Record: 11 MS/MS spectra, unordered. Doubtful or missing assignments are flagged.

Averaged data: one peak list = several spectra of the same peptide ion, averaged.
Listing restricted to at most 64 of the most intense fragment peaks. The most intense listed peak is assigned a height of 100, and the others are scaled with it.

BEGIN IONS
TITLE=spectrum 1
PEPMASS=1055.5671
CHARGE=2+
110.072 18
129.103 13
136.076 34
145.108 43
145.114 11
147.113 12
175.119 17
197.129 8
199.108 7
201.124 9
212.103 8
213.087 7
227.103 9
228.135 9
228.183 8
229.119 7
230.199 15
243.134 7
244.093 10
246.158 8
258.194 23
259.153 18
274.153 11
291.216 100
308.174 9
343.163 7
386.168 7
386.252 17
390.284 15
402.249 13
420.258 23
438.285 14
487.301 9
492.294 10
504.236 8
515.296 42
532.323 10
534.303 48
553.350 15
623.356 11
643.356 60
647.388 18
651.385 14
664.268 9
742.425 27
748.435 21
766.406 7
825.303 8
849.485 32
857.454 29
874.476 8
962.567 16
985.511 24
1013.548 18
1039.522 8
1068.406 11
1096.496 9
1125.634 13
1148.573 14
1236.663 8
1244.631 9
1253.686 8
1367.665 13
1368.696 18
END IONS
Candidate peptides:
1) [iTRAQ4plex]-LQEQVDQYITTINEK[iTRAQ4plex]: confident
From protein: Protein PFC0760c (PFC0760c, O77384) | Residues: 2045-2059
Ions assigned: y1 = 291.216; y2 = 420.258; y3 = 534.303; y4 = 647.388; y5 = 748.435; y6 = 849.485; y7 = 962.567; y8 = 1125.634; y9 = 1253.686; b1 = 258.194; b2 = 386.252; b3 = 515.296; b4 = 643.356; b5 = 742.425; b6 = 857.454; b7 = 985.511; b8 = 1148.573; y2-18 = 402.249; y9-17 = 1236.663; b9-17 = 1244.631; a1 = 230.199; a3 = 487.301; internal-QV = 228.135; internal-DQ = 244.093; internal-QVD = 343.163; internal-QEQ = 386.168; immonium Y = 136.076; tag ion = 145.108

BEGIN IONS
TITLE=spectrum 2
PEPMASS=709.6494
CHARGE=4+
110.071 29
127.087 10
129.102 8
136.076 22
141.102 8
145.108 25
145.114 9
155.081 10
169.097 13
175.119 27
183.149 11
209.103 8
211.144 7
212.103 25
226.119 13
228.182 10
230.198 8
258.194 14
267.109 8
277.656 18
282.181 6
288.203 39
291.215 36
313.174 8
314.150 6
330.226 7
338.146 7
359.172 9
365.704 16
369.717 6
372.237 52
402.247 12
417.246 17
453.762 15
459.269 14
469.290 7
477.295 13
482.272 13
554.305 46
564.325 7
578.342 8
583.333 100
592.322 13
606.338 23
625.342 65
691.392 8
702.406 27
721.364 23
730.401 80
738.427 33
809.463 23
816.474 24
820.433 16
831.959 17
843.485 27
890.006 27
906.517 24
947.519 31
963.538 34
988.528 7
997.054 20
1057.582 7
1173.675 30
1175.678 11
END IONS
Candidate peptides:
1) [iTRAQ4plex]-LNPNFLVDFGK[iTRAQ4plex]EPLGPALAHELR: confident
Ions assigned: y1 = 175.119; y2 = 288.203; y3 = 417.246; y4 = 554.305; y4^2+ = 277.656; y5 = 625.342; y5^2+ = 313.174; y6 = 738.427; y6^2+ = 369.717; y7 = 809.463; y8 = 906.517; y8^2+ = 453.762; y9 = 963.538; y9^2+ = 482.272; y11 = 1173.675; y14^2+ = 816.474; y15^2+ = 890.006; y16^2+ = 947.519; y17^2+ = 997.054; b1 = 258.194; b2 = 372.237; b3 = 469.290; b4 = 583.333; b5 = 730.401; b6 = 843.485; b8 = 1057.582; b12^2+ = 831.959; a1 = 230.198; a5 = 702.406; internal-GP-28 = 127.087; internal-PA-28 = 141.102; internal-GP = 155.081; internal-PA = 169.097; internal-PL-28 = 183.149; internal-AH = 209.103; internal-PL = 211.144; internal-NP = 212.103; internal-GPA = 226.119; internal-HE = 267.109; internal-PAL = 282.181; internal-GK[iTRAQ4plex] = 330.226; internal-AHE = 338.146; internal-PNF = 359.172; internal-K[iTRAQ4plex]E = 402.247; internal-GK[iTRAQ4plex]E = 459.269; internal-FGK[iTRAQ4plex] = 477.295; internal-DFGK[iTRAQ4plex] = 592.322; internal-FGK[iTRAQ4plex]E = 606.338; immonium H = 110.071; tag ion = 145.108

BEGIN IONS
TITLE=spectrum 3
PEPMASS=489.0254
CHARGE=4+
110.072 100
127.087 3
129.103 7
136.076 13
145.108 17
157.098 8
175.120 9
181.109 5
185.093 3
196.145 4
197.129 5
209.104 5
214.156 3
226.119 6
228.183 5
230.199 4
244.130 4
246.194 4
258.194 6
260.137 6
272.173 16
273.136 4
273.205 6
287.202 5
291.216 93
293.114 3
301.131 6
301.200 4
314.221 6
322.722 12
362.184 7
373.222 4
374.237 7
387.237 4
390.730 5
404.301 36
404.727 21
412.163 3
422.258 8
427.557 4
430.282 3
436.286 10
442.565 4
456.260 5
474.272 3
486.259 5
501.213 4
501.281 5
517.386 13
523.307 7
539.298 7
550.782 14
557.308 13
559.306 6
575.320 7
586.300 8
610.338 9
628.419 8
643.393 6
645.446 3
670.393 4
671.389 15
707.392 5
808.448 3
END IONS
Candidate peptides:
1) [iTRAQ4plex]-IENGLHYEAHQLIK[iTRAQ4plex]: confident
Ions assigned: y1 = 291.216; y2 = 404.301; y3 = 517.386; y4 = 645.446; b1 = 258.194; b2 = 387.237; b3 = 501.281; b5 = 671.389; b6 = 808.448; b6^2+ = 404.727; b7^2+ = 486.259; b8^2+ = 550.782; b9^2+ = 586.300; y1-18 = 273.205; y4-17 = 628.419; a1 = 230.199; a5 = 643.393; internal-AH-28 = 181.109; internal-AH = 209.104; internal-HY-28 = 273.136; internal-YE = 293.114; internal-HY = 301.131; internal-HYEA = 501.213; immonium H = 110.072; immonium Y = 136.076; tag ion = 145.108

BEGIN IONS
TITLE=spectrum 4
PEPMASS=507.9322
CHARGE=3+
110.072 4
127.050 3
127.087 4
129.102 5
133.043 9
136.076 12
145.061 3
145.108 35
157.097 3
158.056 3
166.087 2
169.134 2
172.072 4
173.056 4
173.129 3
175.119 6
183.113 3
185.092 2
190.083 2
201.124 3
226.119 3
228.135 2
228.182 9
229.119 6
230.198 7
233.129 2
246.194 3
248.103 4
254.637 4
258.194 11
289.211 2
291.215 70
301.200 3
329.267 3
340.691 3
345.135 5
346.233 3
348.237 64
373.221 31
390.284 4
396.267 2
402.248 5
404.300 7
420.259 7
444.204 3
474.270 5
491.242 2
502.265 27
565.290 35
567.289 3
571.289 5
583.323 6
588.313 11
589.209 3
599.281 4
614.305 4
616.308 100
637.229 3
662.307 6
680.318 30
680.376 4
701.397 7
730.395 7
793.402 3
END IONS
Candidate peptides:
1) [iTRAQ4plex]-IDENIIDGC[Carbamidomethyl]GK[iTRAQ4plex]: confident
Ions assigned: y1 = 291.215; y2 = 348.237; y3^2+ = 254.637; y4 = 565.290; y5 = 680.318; y6 = 793.402; b1 = 258.194; b2 = 373.221; b3 = 502.265; b4 = 616.308; y3-17 = 491.242; y5-18 = 662.307; b4-17 = 599.281; a1 = 230.198; a3 = 474.270; a4 = 588.313; internal-DG-28 = 145.061; internal-DG = 173.056; internal-ID-28 = 201.124; internal-NI = 228.135; internal-ID = 229.119; immonium C(cam) = 133.043; tag ion = 145.108

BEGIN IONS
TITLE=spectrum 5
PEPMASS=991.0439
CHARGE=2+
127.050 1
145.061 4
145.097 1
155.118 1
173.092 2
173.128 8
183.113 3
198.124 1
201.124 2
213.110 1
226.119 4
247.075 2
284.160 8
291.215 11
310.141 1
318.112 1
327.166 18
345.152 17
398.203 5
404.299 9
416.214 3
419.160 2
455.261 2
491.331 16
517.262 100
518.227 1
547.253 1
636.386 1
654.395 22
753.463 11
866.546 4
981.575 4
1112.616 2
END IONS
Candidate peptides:
1) [iTRAQ4plex]-K[iTRAQ4plex]TVT[Phospho]AMDIVYSLK[iTRAQ4plex]: tentative
2) [iTRAQ4plex]-K[iTRAQ4plex]T[Phospho]VTAMDIVYSLK[iTRAQ4plex]: tentative
Ions assigned, assuming the first: y1 = 291.215; y2 = 404.299; y3 = 491.331; y4 = 654.395; y5 = 753.463; y6 = 866.546; y7 = 981.575; y8 = 1112.616; y4-18 = 636.386; internal-AMD = 318.112

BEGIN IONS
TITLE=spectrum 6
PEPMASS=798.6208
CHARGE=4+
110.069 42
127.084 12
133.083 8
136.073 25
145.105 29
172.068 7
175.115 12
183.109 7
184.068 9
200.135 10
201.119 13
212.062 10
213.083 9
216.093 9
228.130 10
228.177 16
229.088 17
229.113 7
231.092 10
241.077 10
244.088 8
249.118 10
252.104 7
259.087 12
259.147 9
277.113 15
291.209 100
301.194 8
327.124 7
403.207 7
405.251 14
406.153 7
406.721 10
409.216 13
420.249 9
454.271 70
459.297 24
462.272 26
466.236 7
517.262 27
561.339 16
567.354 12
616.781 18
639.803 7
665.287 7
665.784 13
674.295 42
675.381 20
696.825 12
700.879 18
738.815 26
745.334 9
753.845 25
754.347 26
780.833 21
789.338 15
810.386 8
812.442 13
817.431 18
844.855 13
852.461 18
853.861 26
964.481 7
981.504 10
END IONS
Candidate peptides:
1) [iTRAQ4plex]-K[iTRAQ4plex]GNNDNGEDDETEFEEVEGNNIYK[iTRAQ4plex]: confident
Ions assigned: y1 = 291.209; y2 = 454.271; y3 = 567.354; y6 = 852.461; y7 = 981.504; b5 = 817.431; b5^2+ = 409.216; b6^2+ = 466.236; b9^2+ = 616.781; b10^2+ = 674.295; b11^2+ = 738.815; b12^2+ = 789.338; b13^2+ = 853.861; y7-17 = 964.481; b10-18^2+ = 665.287; b10-17^2+ = 665.784; b12-17^2+ = 780.833; b13-18^2+ = 844.855; internal-GN = 172.068; internal-NI-28 = 200.135; internal-EV-28 = 201.119; internal-ET-18 = 213.083; internal-NI = 228.130; internal-NN = 229.088; internal-EV = 229.113; internal-ET = 231.092; internal-EE-18 = 241.077; internal-EF-28 = 249.118; internal-EE = 259.087; internal-EF = 277.113; internal-EFE = 406.153; immonium Y = 136.073; tag ion = 145.105

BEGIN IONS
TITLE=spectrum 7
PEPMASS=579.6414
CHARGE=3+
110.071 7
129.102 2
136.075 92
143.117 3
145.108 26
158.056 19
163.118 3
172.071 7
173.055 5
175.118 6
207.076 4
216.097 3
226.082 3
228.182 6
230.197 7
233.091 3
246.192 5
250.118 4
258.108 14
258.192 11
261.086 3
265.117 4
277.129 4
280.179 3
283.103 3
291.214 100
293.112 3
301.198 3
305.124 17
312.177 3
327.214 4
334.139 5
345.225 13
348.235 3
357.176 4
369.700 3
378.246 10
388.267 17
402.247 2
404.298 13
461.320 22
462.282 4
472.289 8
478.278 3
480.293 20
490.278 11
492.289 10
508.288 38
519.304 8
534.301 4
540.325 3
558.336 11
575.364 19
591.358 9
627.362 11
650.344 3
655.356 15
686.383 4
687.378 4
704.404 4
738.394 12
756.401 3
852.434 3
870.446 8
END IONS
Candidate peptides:
1) [iTRAQ4plex]-LSYFTNYENGIK[iTRAQ4plex]: confident
Ions assigned: y1 = 291.214; y2 = 404.298; y3 = 461.320; y4 = 575.364; y5 = 704.404; b1 = 258.192; b2 = 345.225; b3 = 508.288; b4 = 655.356; b5 = 756.401; b6 = 870.446; y4-17 = 558.336; y5-17 = 687.378; b2-18 = 327.214; b3-18 = 490.278; b5-18 = 738.394; b6-18 = 852.434; a1 = 230.197; a3 = 480.293; a4 = 627.362; internal-NG = 172.071; internal-TN = 216.097; internal-YE-28 = 265.117; internal-YE = 293.112; immonium Y = 136.075; tag ion = 145.108

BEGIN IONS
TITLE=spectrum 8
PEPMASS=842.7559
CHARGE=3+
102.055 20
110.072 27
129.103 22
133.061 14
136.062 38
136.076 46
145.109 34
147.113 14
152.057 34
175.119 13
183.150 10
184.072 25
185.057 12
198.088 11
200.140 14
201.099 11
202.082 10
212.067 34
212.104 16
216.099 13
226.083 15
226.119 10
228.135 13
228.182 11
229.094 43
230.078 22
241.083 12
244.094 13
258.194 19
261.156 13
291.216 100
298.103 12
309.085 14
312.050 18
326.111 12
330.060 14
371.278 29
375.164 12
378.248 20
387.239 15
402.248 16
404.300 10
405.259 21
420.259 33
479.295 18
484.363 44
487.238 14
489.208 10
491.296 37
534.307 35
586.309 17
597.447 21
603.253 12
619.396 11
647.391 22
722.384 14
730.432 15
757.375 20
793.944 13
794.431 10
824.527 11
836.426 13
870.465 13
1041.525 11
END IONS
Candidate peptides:
1) [iTRAQ4plex]-IIILSSANNNMNNM[Oxidation]NNETSK[iTRAQ4plex]: tentative
2) [iTRAQ4plex]-IIILSSANNNM[Oxidation]NNMNNETSK[iTRAQ4plex]: tentative
Ions assigned, assuming the first: y1 = 291.216; y2 = 378.248; y3 = 479.295; y5 = 722.384; y6 = 836.426; b1 = 258.194; b2 = 371.278; b3 = 484.363; b4 = 597.447; immonium E = 102.055; tag ion = 145.109

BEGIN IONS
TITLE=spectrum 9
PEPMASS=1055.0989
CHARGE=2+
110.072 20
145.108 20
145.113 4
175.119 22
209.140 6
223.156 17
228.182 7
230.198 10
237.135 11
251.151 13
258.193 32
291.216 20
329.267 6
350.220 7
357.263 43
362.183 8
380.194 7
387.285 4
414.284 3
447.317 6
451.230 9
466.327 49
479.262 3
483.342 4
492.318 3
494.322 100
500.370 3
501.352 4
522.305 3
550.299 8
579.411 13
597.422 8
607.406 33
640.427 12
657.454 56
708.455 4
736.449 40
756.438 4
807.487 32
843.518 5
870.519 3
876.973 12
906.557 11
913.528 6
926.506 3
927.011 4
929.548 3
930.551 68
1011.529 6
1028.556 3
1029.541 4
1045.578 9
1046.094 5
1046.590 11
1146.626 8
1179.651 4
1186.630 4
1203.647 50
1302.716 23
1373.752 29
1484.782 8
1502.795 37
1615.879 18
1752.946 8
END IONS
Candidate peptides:
1) [iTRAQ4plex]-LVHIEAVGTDSGEPLK[iTRAQ4plex]R: confident
Ions assigned: y1 = 175.119; y2 = 447.317; y4 = 657.454; y6 = 843.518; y7 = 930.551; y8 = 1045.578; y9 = 1146.626; y10 = 1203.647; y11 = 1302.716; y12 = 1373.752; y13 = 1502.795; y14 = 1615.879; y15 = 1752.946; y15^2+ = 876.973; y16^2+ = 926.506; b1 = 258.193; b2 = 357.263; b3 = 494.322; b4 = 607.406; b5 = 736.449; b6 = 807.487; b7 = 906.557; b10 = 1179.651; y4-17 = 640.427; y7-17 = 913.528; y8-17 = 1028.556; y10-17 = 1186.630; y13-18 = 1484.782; a1 = 230.198; a2 = 329.267; a3 = 466.327; a4 = 579.411; a5 = 708.455; prec-18^2+ = 1046.094; prec-17^2+ = 1046.590; internal-VH-28 = 209.140; internal-HI-28 = 223.156; internal-VH = 237.135; internal-HI = 251.151; internal-VHI = 350.220; internal-HIE-18 = 362.183; internal-HIE = 380.194; internal-HIEA = 451.230; internal-VHIE = 479.262; internal-PLK[iTRAQ4plex] = 483.342; immonium H = 110.072; tag ion = 145.108; y16^2+ isotope = 927.011

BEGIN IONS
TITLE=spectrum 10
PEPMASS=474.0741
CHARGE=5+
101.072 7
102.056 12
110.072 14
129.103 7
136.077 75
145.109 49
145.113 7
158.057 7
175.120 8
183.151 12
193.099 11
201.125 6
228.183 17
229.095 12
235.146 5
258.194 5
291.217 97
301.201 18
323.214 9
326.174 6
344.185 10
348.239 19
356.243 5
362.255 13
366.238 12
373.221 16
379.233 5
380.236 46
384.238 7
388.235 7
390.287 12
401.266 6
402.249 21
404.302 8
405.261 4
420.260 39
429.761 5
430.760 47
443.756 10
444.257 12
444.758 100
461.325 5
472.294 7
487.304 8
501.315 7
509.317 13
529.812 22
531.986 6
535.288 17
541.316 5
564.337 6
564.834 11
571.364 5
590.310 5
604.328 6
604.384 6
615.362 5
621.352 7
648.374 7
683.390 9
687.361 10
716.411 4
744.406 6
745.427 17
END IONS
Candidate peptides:
1) [iTRAQ4plex]-IDK[iTRAQ4plex]NEIGYQK[iTRAQ4plex]PLDEK[iTRAQ4plex]: confident
From protein: DNA/RNA-binding protein ALBA2 (ALBA2, Q8IDN4) | Residues: 145-159
Ions assigned: y1 = 291.217; y2 = 420.260; y3 = 535.288; y4 = 648.374; y5 = 745.427; y6^2+ = 509.317; y9^2+ = 683.390; b1 = 258.194; b2 = 373.221; b3^2+ = 323.214; b4^2+ = 380.236; b5^2+ = 444.758; b7^2+ = 529.812; b10^3+ = 541.316; y2-18 = 402.249; y7-18^2+ = 564.337; y7-17^2+ = 564.834; internal-PLD = 326.174; internal-DK[iTRAQ4plex] = 388.235; internal-QK[iTRAQ4plex] = 401.266; internal-GYQK[iTRAQ4plex] = 621.352; immonium Q = 101.072; immonium E = 102.056; immonium Y = 136.077; tag ion = 145.109

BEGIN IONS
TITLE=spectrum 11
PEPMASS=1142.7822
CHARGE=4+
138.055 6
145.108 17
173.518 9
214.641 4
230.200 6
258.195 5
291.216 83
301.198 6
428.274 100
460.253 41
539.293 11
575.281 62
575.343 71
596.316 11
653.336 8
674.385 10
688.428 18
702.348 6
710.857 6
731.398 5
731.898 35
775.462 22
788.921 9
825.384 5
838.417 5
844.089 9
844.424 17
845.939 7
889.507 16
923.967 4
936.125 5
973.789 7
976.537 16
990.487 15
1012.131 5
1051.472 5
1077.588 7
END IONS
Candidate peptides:
1) [iTRAQ4plex]-ISDDNK[iTRAQ4plex]NK[iTRAQ4plex]DNNSSDK[iTRAQ4plex]YDC[Carbamidomethyl]NDDDNNNTSNSLFHK[iTRAQ4plex]: confident
Ions assigned: y1 = 291.216; y2 = 428.274; y2^2+ = 214.641; y3 = 575.343; y4 = 688.428; y5 = 775.462; y6 = 889.507; y7 = 976.537; y8 = 1077.588; y8^2+ = 539.293; y9^2+ = 596.316; y10^2+ = 653.336; y13^2+ = 825.384; b1 = 258.195; b3 = 460.253; b4 = 575.281; b8^2+ = 674.385; b9^2+ = 731.898; b10^2+ = 788.921; b11^2+ = 845.939; b14^2+ = 990.487; b17^3+ = 844.089; b20^3+ = 973.789; b21^3+ = 1012.131; b13-18^2+ = 923.967; a1 = 230.200; tag ion = 145.108; b17^3+ isotope = 844.424

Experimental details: Organism of origin: Plasmodium falciparum. The fragments were produced by HCD.